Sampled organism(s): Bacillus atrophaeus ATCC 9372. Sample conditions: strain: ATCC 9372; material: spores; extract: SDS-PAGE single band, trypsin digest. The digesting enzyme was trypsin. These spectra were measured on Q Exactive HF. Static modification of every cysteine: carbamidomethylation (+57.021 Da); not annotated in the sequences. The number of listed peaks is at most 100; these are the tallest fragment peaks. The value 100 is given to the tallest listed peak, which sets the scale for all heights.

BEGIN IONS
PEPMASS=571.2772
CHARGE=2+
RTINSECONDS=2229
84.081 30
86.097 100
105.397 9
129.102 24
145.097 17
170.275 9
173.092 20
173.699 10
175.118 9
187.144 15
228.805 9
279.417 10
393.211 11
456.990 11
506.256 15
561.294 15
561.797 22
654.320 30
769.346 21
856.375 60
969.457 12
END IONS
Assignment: ATISDGTYSAR
Estimated probability: 0.99
Modified residues: none | Mass error: -1.1 ppm | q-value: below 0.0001
Fragment annotation:
Imm-L/I: 86.097
a2: 145.097
b2: 173.092
y1: 175.118
y6: 654.320
y7: 769.346
y8: 856.375
y9: 969.457